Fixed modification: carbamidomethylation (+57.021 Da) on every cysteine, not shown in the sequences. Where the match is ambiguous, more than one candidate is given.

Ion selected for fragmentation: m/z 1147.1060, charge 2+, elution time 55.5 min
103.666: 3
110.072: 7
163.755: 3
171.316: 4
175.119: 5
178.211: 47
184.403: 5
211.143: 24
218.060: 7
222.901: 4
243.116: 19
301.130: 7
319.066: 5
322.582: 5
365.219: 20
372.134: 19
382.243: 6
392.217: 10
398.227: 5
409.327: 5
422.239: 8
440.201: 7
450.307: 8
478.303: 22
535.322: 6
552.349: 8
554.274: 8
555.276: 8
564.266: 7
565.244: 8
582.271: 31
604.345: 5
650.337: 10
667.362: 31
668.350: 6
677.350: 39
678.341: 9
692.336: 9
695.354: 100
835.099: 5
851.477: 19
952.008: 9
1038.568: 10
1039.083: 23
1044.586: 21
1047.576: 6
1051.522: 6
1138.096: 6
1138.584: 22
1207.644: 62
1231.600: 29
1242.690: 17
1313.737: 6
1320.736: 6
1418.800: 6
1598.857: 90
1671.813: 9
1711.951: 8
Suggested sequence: CGPGPLLPTSAPVLLQHYPLY, 90%
Modified residues: only the fixed ones; Molecular formula: C108H165N25O28S; Theoretical neutral mass: 2292.1977 Da; Mass error: -0.1 ppm; Observed mass: 2292.197 Da; Stretches of unproven order: C1-G2, P3-G4, P5-L6, P8-S10, P12-Q16, P19-Y21
Labelled peaks: imm H at 110.072, PL internal at 211.143, b2 at 218.060, HY internal at 301.130, PGPL internal at 365.219, b4 at 372.134, y3 at 392.217, PGPLL internal at 478.303, a6 at 554.274, y4 at 555.276, b6-H2O at 564.266, b6 at 582.271, a7 at 667.362, b7-H2O at 677.350, b7-H2O isotope at 678.341, y5 at 692.336, b7 at 695.354, y19++ at 1038.568, y19++ isotope at 1039.083, b20-H2O++ at 1047.576, b11 at 1051.522, parent-H2O++ at 1138.096, parent-NH3++ at 1138.584, y10 at 1242.690, y11 at 1313.737, y14 at 1598.857, y15 at 1711.951

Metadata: Sample details: run type: standard; material: synthetic tryptic peptide pool. The mass spectrometer used was Orbitrap Fusion ETD, with HCD as the fragmentation method. No biological sample was used; the peptides were synthesised.